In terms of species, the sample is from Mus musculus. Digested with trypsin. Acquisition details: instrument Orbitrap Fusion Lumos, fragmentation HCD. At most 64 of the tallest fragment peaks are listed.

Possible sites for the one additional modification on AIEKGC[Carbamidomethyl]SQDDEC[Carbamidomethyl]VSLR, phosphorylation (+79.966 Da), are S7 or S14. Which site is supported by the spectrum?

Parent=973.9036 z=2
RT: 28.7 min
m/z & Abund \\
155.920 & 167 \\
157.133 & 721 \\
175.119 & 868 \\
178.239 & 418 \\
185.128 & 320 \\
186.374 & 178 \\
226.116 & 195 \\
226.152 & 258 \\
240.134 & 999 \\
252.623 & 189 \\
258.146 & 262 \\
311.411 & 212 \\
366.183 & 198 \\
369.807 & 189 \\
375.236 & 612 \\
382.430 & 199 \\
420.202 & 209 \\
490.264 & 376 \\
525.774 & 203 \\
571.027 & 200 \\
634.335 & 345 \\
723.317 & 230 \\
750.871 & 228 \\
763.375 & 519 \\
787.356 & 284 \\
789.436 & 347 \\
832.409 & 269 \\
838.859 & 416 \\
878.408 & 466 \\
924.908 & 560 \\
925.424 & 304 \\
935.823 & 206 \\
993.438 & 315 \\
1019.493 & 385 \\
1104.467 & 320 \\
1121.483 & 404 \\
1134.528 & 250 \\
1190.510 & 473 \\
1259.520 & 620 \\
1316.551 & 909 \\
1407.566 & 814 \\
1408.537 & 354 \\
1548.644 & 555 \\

On the basis of y3 at 375.236, y6 at 763.375 and y7 at 878.408, the site that fits is S7, not S14. Modification site S7, peptide AIEKGC[Carbamidomethyl]S[Phospho]QDDEC[Carbamidomethyl]VSLR.

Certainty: very strong, 99%
Assignments:
* 157.13 = a2
* 175.12 = y1
* 185.13 = b2
* 240.13 = internal EK-H2O
* 258.15 = internal EK
* 375.24 = y3
* 634.34 = y5
* 763.38 = y6
* 878.41 = y7
* 924.91 = precursor-H3PO4^2+
* 993.44 = y8
* 1104.47 = y9-NH3
* 1121.48 = y9
* 1190.51 = y10-H3PO4
* 1407.57 = y12-H3PO4